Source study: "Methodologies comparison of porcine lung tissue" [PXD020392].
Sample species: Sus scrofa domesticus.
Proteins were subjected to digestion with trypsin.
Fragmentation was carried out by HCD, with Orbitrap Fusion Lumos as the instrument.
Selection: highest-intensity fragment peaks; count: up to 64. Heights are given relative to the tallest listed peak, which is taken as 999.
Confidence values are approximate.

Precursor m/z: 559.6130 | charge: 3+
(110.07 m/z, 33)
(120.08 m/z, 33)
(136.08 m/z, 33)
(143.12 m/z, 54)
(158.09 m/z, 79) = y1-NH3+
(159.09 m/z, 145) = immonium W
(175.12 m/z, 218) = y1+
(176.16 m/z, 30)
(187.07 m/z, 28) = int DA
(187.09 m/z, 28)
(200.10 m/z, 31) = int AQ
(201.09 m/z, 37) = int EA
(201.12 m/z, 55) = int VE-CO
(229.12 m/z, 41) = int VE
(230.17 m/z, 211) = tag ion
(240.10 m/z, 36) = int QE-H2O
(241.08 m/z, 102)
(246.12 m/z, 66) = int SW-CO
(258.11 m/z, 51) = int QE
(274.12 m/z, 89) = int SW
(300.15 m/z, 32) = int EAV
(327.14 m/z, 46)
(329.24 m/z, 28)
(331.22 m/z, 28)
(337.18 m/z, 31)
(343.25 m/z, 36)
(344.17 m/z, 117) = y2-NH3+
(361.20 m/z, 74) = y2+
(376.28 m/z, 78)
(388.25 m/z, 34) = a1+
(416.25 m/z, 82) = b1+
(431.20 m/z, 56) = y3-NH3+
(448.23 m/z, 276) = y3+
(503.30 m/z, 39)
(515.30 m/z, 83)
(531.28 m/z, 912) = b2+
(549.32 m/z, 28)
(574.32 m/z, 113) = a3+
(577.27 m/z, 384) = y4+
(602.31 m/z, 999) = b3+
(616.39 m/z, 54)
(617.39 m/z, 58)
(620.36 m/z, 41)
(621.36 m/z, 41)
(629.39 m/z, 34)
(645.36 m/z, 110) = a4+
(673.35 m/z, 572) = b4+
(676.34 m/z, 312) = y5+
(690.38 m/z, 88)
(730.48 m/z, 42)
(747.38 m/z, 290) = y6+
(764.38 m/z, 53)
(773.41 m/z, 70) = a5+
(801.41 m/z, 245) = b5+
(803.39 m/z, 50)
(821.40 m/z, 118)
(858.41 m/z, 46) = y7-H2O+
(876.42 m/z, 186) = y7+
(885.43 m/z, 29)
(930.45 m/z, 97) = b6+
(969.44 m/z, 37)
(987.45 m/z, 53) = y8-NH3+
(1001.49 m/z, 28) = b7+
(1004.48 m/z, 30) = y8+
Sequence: [TMT6plex]-WDAAQEAVESWR, secure
Modified residues: a TMT 6/10/11-plex tag on the N-terminus | Formula: C72[13C]4H110N19[15N]O23 | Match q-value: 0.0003